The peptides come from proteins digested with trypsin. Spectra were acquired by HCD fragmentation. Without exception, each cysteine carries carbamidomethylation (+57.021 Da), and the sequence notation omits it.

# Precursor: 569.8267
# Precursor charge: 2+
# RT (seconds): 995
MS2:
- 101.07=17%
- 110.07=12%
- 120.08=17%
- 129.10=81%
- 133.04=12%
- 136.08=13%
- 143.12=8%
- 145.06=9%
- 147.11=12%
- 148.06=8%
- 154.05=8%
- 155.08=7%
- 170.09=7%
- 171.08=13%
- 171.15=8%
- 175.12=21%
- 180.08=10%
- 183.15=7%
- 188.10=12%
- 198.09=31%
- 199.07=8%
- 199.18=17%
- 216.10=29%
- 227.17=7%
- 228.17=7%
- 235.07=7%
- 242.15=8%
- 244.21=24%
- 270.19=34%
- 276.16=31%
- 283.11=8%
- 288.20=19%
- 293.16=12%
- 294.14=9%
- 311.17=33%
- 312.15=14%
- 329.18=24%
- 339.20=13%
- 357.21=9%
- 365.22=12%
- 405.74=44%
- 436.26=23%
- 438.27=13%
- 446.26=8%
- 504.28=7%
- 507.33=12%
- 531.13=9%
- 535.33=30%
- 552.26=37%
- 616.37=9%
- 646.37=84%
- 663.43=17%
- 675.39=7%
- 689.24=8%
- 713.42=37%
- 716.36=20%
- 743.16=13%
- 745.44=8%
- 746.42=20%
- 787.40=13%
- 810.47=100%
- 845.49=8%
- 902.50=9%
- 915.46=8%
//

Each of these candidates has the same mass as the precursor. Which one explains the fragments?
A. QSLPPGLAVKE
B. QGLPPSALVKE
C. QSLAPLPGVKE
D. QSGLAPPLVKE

The answer is A, QSLPPGLAVKE. The number of matched b and y ions is 10 for A, 3 for B, 6 for C and 3 for D.

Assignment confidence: very high, 99%
Explained peaks:
101.07 → a1
148.06 → y1
188.10 → a2
198.09 → b2-H2O
199.07 → b2-NH3
216.10 → b2
242.15 → int(GLA)
276.16 → y2
311.17 → b3-H2O
312.15 → b3-NH3
329.18 → b3
339.20 → int(PGLA)
357.21 → y7^2+
365.22 → int(LPPG)
405.74 → y8^2+
436.26 → int(PPGLA)
438.27 → int(PGLAV)
446.26 → y4
535.33 → int(PPGLAV)
616.37 → y6
675.39 → b7-H2O
713.42 → y7
746.42 → b8-H2O
810.47 → y8
845.49 → b9-H2O